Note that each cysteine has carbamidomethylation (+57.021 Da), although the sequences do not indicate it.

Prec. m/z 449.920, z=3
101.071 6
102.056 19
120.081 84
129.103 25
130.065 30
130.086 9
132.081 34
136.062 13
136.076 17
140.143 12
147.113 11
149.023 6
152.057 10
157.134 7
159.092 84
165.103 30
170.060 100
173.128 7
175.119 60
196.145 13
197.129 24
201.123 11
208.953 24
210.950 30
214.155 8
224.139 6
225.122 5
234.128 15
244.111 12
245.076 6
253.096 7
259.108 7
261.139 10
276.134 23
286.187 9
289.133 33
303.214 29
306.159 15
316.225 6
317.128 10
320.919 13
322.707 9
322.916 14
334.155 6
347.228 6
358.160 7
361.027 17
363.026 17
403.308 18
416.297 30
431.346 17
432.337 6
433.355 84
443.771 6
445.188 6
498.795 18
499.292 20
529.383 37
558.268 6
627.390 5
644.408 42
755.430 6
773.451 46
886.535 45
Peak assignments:
- 175.119: y1
- 303.214: y2
- 416.297: y3
- 529.383: y4
- 644.408: y5
- 322.707: y5++
- 773.451: y6
- 886.535: y7
- 443.771: y7++
- 334.155: b2
- 286.187: y2-NH3
- 498.795: y8-H2O++
- 499.292: y8-NH3++
- 445.188: b3-NH3
- 558.268: b4-NH3
- 306.159: a2
- 245.076: int ED
- 276.134: int FQ
- 358.160: int LED
- 101.071: Q immonium
- 102.056: E immonium
- 120.081: F immonium
- 159.092: W immonium
Candidate: WFQLEDLIKR - confident, 99%
Modified residues: none
Explained intensity: 45%
Bonds covered: 8 of 9
Protein: Nesprin-1 (SYNE1, Q8NF91)
Location: 4325-4334
Residues whose order the peaks leave open: W1-F2

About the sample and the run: The sample originates from Homo sapiens. Experimental condition: material: peripheral blood mononuclear cells; treatment: untreated control; extract: nuclear proteins; method: Q Exactive LC-MS/MS. Proteins were proteolysed with trypsin. Ion dissociation was performed by HCD.